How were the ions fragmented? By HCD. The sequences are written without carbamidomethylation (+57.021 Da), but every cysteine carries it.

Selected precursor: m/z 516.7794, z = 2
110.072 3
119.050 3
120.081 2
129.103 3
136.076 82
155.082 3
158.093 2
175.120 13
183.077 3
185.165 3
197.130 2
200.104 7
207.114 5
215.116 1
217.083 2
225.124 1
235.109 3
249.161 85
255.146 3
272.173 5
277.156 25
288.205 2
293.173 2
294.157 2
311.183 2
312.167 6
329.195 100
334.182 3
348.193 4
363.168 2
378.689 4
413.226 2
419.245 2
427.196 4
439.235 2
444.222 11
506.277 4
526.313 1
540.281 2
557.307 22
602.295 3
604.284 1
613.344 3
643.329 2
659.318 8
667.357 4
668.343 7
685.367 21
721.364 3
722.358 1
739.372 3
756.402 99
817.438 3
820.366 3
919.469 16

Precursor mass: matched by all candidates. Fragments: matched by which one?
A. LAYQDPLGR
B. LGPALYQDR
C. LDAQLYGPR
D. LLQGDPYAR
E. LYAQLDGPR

E, which is LYAQLDGPR.

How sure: secure, 99%
Peak assignments: 136.08 [Y immonium] | 155.08 [int(GP)] | 158.09 [y1-NH3] | 175.12 [y1] | 200.10 [int(AQ)] | 207.11 [int(YA-CO)] | 235.11 [int(YA)] | 249.16 [a2] | 255.15 [y2-NH3] | 272.17 [y2] | 277.16 [b2] | 311.18 [y3-H2O] | 312.17 [y3-NH3] | 329.20 [y3] | 334.18 [y6-H2O++] | 348.19 [b3] | 363.17 [int(YAQ)] | 427.20 [y4-NH3] | 444.22 [y4] | 540.28 [y5-NH3] | 557.31 [y5] | 667.36 [y6-H2O] | 668.34 [y6-NH3] | 685.37 [y6] | 739.37 [y7-NH3] | 756.40 [y7] | 919.47 [y8]